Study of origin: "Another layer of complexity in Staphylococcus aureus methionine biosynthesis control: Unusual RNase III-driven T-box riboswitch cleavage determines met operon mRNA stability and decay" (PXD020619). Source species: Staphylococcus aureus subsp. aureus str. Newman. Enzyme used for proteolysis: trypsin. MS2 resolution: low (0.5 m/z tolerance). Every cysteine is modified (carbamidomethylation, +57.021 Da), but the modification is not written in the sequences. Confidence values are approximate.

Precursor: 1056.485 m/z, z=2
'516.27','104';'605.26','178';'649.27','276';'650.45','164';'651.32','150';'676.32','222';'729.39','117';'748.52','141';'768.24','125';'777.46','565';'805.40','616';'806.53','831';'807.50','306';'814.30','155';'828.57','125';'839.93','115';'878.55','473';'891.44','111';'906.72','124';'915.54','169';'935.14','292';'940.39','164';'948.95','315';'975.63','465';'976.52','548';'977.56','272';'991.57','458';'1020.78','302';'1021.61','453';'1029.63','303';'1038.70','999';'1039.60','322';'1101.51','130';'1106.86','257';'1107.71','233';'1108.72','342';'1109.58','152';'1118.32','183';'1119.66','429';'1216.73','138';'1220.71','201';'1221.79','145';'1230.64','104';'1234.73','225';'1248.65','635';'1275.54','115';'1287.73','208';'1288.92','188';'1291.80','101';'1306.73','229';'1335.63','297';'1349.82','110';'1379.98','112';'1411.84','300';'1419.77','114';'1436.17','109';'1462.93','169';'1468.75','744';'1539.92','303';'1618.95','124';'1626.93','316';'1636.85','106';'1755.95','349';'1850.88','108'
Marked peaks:
m/z 605.26: y5
m/z 676.32: y6
m/z 777.46: y7
m/z 878.55: y8
m/z 991.57: y9
m/z 1119.66: y10
m/z 1248.65: y11
m/z 1411.84: y12
m/z 1468.75: y13
m/z 1539.92: y14
m/z 1626.93: y15
m/z 814.30: y15(2+)
m/z 1755.95: y16
m/z 935.14: y17(2+)
m/z 1234.73: b11
m/z 1335.63: b12
m/z 1636.85: b15
m/z 1850.88: b17
m/z 1230.64: y11-H2O
m/z 976.52: b9-NH3
m/z 1216.73: b11-H2O
m/z 1419.77: b13-NH3
m/z 1618.95: b15-H2O
m/z 977.56: b9-NH3 isotope
Call: NEIESAGYEQLTTAEDVDK
Confidence: confident, 99%
Close rivals: nothing close
Formula: C88H138N22O38
Calculated mass: 2110.9542 Da
Explained intensity: 43%
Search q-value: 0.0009
Neutral mass: 2110.955 Da